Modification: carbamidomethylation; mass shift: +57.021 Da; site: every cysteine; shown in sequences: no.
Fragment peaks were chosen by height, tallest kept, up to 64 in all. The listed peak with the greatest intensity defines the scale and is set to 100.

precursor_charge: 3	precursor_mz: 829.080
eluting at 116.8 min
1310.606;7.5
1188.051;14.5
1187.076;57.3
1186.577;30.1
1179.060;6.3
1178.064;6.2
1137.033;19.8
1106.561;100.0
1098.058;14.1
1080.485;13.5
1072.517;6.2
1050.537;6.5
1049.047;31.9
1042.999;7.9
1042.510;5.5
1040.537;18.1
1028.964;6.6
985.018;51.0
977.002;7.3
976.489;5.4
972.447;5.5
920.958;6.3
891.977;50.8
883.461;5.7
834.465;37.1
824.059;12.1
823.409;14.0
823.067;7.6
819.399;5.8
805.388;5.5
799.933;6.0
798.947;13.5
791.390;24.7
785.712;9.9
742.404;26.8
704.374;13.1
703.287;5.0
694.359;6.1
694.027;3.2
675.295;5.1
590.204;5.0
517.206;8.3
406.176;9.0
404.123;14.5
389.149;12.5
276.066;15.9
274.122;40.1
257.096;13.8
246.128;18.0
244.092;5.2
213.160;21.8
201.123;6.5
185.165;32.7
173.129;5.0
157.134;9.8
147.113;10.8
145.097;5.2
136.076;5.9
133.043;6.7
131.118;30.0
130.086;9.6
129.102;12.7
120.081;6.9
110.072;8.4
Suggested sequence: ICDQWDALGSLTHSRREALEK [90%]
Modifications: only the fixed ones; Elemental formula: C105H169N33O35S; Cleavages seen: 9 of 20; Source protein: Alpha-actinin-4 (ACTN4, O43707); Protein's organism: Homo sapiens; Measured neutral mass: 2484.218 Da; Order not fixed by the main ion series: G9-E20
What each peak is:
| m/z | ion |
|---|---|
| 110.07 | imm(H) |
| 129.10 | y1-H2O |
| 130.09 | y1-NH3 |
| 133.04 | imm(C(cam)) |
| 147.11 | y1 |
| 173.13 | int SL-CO |
| 201.12 | int SL |
| 244.09 | int DQ |
| 246.13 | a2 |
| 274.12 | b2 |
| 276.07 | int CD |
| 389.15 | b3 |
| 404.12 | int CDQ |
| 517.21 | b4 |
| 590.20 | int CDQW |
| 675.30 | a5 |
| 703.29 | b5 |
| 742.40 | y13^2+ |
| 791.39 | y20^3+ |
| 798.95 | y14^2+ |
| 823.41 | parent-NH3^3+ |
| 834.47 | y15^2+ |
| 883.46 | y16-NH3^2+ |
| 891.98 | y16^2+ |
| 985.02 | y17^2+ |
| 1040.54 | y18-NH3^2+ |
| 1049.05 | y18^2+ |
| 1106.56 | y19^2+ |
| 1178.06 | y20-NH3^2+ |
| 1186.58 | y20^2+ |
| 1187.08 | y20^2+ M+1 |

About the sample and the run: The analysed material came from Homo sapiens. Sample details: method: Q Exactive, LC-MS/MS. The enzyme used for digestion was trypsin. Fragmentation was carried out by HCD.